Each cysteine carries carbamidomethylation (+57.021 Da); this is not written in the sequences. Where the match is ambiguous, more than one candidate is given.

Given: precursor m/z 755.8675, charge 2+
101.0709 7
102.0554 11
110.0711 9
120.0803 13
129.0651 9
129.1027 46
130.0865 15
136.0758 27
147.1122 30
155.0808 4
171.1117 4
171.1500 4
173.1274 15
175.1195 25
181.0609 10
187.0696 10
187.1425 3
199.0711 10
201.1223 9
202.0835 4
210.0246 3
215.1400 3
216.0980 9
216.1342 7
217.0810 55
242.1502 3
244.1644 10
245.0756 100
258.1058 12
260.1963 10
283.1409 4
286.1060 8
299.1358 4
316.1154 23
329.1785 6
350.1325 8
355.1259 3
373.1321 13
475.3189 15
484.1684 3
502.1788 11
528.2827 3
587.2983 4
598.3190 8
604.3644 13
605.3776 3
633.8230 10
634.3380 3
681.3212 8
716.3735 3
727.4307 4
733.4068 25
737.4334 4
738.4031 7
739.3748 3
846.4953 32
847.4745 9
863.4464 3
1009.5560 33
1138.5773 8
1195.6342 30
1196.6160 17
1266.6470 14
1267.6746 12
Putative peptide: DEAGEYLEESKLK (confident, 99%)
Modified residues: none; Calculated monoisotopic mass: 1509.7199 Da; Backbone bonds with an ion: 10 of 12; Neutral mass: 1509.720 Da; Order taken from the database: D1-E2, S10-K11
Ion assignments:
101.0709 7 internal-AG-28
102.0554 11 immonium E
110.0711 9 ?
120.0803 13 ?
129.0651 9 internal-AG
129.1027 46 y1-18
130.0865 15 y1-17
136.0758 27 immonium Y
147.1122 30 y1
155.0808 4 ?
171.1117 4 ?
171.1500 4 ?
173.1274 15 ?
175.1195 25 ?
181.0609 10 ?
187.0696 10 internal-GE
187.1425 3 ?
199.0711 10 ?
201.1223 9 ?
202.0835 4 ?
210.0246 3 ?
215.1400 3 ?
216.0980 9 ?
216.1342 7 internal-SK
217.0810 55 a2
242.1502 3 ?
244.1644 10 ?
245.0756 100 b2
258.1058 12 internal-EAG
260.1963 10 y2
283.1409 4 ?
286.1060 8 ?
299.1358 4 ?
316.1154 23 b3
329.1785 6 ?
350.1325 8 internal-GEY
355.1259 3 b4-18
373.1321 13 b4
475.3189 15 y4
484.1684 3 b5-18
502.1788 11 b5
528.2827 3 ?
587.2983 4 ?
598.3190 8 y10^2
604.3644 13 y5
605.3776 3 ?
633.8230 10 y11^2
634.3380 3 ?
681.3212 8 ?
716.3735 3 y6-17
727.4307 4 ?
733.4068 25 y6
737.4334 4 ?
738.4031 7 ?
739.3748 3 ?
846.4953 32 y7
847.4745 9 ?
863.4464 3 ?
1009.5560 33 y8
1138.5773 8 y9
1195.6342 30 y10
1196.6160 17 ?
1266.6470 14 y11
1267.6746 12 ?

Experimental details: organism=Arabidopsis thaliana. The study asks how heat stress changes the nuclear proteome of Arabidopsis seedlings. Nuclei were isolated from 15-day-old Col-0 seedlings at 22 °C, after 37 °C for 4 h or 24 h, and after 24 h recovery at 22 °C, with three biological replicates each, and analysed by label-free quantification. Experimental condition: strain: Col-0; material: seedling nuclei; time: 15-day-old seedlings; medium: MS medium with 1% sucrose; extract: nuclear protein extract. Digestion protease: trypsin. The instrument in this experiment was Q Exactive Plus.